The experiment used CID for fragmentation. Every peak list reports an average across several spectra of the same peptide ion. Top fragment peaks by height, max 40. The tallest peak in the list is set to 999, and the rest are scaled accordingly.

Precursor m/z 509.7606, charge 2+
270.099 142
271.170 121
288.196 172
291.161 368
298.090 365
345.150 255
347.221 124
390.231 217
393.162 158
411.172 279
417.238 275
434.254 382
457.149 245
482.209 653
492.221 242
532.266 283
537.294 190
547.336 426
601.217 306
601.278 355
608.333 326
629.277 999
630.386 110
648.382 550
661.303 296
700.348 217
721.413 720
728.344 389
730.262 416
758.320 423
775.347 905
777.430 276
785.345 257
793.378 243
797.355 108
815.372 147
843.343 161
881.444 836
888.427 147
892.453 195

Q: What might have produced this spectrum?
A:
* HC(+57.02)LAFVSGK, confident, 99%

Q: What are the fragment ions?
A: 291.16 (y3 +SGK) | 390.23 (y4 +V) | 537.29 (y5 +F) | 608.33 (y6 +A) | 721.41 (y7 +L) | 881.44 (y8 +C(+57.02)) | 298.09 (b2 +HC(+57.02)) | 411.17 (b3 +L) | 482.21 (b4 +A) | 629.28 (b5 +F) | 728.34 (b6 +V) | 815.37 (b7 +S) | 393.16 (b3-18) | 797.36 (b7-18) | 270.10 (a2) | 601.28 (a5) | 700.35 (a6) | 345.15 (C(+57.02)LA internal) | 492.22 (C(+57.02)LAF internal)

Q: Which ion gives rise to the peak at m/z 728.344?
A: The ion at m/z 728.344 is b6, corresponding to the first 6 residues (HCLAFV), charge 1+.

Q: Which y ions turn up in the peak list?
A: y3, y4, y5, y6, y7 and y8.